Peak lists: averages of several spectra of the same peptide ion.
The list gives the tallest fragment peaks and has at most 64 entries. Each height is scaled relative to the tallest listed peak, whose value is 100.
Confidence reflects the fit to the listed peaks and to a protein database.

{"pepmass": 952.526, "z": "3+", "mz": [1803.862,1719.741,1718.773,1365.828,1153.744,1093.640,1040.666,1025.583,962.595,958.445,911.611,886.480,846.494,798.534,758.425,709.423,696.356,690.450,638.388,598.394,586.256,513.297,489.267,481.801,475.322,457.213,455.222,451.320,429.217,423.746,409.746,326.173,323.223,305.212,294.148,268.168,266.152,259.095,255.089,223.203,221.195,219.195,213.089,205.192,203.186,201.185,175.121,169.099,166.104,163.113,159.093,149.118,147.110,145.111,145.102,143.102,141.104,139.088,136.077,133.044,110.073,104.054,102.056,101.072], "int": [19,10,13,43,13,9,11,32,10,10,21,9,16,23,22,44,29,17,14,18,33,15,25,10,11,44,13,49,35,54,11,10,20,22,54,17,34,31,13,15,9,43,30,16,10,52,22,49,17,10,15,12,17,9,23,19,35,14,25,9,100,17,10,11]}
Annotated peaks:
- imm E, 102.056
- imm M, 104.054
- imm H, 110.073
- imm Y, 136.077
- y1, 175.121
- whole tag, 305.212
- EVP internal, 326.173
- b5²⁺, 423.746
- PDLE internal, 455.222
- b2, 475.322
- b6²⁺, 489.267
- b3, 638.388
- b10²⁺, 696.356
- b4, 709.423
- y8, 798.534
- b5, 846.494
- y9, 911.611
- y10, 1040.666
- y11, 1153.744
- y13, 1365.828
Candidates, best first: {"[iTRAQ8plex]-GLYAHMLN[Deamidated]GEVPDLELGGVLIALR": "99%"}
Modified residues: an iTRAQ 8-plex tag on the N-terminus and deamidation on N8
Molecular formula: C122[13C]7H211N32[15N]O37S
Protein match: Uncharacterized protein YbiB (ybiB, P30177)
Protein positions: 27-50
Species: Escherichia coli
Order not shown by the fragments: G1-L2, L7-E10, P12-D13, G17-L23

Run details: The sample under study is from Escherichia coli. Peptide fragmentation: HCD.